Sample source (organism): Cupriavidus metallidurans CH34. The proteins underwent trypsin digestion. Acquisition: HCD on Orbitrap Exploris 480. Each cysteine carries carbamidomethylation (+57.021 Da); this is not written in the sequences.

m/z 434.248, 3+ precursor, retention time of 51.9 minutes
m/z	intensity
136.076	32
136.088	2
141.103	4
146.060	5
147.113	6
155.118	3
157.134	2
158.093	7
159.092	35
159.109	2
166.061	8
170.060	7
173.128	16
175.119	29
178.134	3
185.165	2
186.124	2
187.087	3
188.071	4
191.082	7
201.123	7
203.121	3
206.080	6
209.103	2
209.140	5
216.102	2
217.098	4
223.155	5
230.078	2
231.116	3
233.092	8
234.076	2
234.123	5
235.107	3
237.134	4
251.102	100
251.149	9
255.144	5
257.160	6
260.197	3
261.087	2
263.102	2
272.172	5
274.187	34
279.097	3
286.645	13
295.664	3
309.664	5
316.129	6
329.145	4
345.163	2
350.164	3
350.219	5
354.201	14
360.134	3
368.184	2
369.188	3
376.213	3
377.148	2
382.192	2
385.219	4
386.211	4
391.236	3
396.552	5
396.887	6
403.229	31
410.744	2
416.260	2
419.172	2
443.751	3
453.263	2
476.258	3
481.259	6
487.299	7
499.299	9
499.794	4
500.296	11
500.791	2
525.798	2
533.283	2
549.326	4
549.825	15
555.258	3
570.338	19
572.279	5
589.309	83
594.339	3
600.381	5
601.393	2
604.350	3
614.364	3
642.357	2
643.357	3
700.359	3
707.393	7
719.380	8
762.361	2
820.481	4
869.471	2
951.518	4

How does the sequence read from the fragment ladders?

Precursor (3+) at m/z 434.248: neutral mass 1299.722 Da.

y-ion ladder, read starting at the C-terminus, from H2O plus a proton (19.018):
y1 175.119: +156.101 = R
y2 272.172: +97.053 = P
y3 386.211: +114.039 = N
y4 499.299: +113.088 = L/I
y5 570.338: +71.039 = A
y6 707.393: +137.055 = H
y7 820.481: +113.088 = L/I
y8 951.518: +131.037 = M
The gap from the last y ion to the whole peptide (MH+) is 349.21, which corresponds to residues not identified by this step

Reading the b ions from the N-terminus, with a proton (1.007) as the start:
b2 251.149: +250.142 = a gap that may be H + L/I (this step gives no order)
b3 350.219: +99.070 = V
b4 481.259: +131.040 = M
b5 594.339: +113.080 = L/I

What the steps support is {250.142}VMLHALNPR; they leave the rest open. Leu and Ile weigh the same, so both are written L.

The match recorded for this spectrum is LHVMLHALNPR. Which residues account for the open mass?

250.142 = LH (calculated 250.143)
Calculated mass 1299.723 Da; observed 1299.722 Da.

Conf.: 99%
Marked peaks:
175.119  y1
272.172  y2
386.211  y3
499.299  y4
570.338  y5
707.393  y6
354.201  y6²⁺
820.481  y7
410.744  y7²⁺
951.518  y8
476.258  y8²⁺
525.798  y9²⁺
396.552  y10³⁺
251.149  b2
350.219  b3
481.259  b4
594.339  b5
158.093  y1-NH3
255.144  y2-NH3
369.188  y3-NH3
223.155  a2
453.263  a4
396.887  y10³⁺ 13C
Looks chimeric with: FDNVMLK, 2+, precursor 433.72. Ions: y1 147.113, y2 260.197, b2 263.102, b3 377.148, y3 391.236, y5 604.350, y6 719.380